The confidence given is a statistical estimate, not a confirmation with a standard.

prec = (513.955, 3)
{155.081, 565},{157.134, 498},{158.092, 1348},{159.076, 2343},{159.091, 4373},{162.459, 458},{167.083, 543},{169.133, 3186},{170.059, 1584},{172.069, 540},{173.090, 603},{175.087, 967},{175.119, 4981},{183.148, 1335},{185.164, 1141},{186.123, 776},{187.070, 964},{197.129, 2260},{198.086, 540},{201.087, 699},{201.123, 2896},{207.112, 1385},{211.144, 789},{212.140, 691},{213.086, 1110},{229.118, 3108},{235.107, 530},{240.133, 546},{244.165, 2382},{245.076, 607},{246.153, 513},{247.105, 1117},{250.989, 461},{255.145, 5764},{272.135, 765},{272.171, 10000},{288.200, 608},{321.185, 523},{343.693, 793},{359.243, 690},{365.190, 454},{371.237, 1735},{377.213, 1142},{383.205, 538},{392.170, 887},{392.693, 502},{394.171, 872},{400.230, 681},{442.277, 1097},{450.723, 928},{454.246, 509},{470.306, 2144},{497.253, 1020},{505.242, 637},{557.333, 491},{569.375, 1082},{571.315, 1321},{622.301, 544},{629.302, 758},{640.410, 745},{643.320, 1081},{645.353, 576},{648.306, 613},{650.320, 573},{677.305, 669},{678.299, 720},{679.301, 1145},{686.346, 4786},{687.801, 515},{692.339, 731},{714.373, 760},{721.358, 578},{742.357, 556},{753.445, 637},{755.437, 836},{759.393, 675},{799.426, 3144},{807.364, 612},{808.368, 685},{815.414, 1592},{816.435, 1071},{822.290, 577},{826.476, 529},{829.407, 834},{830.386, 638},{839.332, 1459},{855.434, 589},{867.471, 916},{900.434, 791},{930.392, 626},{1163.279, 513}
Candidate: K(cam)KDDVAADAVVPVR, 0.25; or KK(cam)DDVAADAVVPVR, 0.10
Peak identities for the first candidate:
y1 175.119
y3 371.237
y3(2+) 186.123
y4 470.306
y5 569.375
y6 640.410
y7 755.437
y8 826.476
b6 714.373
b8 900.434
b8(2+) 450.723
y1-17 158.092

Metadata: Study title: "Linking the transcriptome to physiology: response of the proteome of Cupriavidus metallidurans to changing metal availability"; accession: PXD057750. The sample originates from Cupriavidus metallidurans CH34. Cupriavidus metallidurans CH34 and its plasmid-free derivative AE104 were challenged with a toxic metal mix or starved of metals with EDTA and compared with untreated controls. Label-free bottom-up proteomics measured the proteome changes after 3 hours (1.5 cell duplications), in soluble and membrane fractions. Digestion: trypsin. The instrument in this experiment was Orbitrap Exploris 480; ions were fragmented by HCD.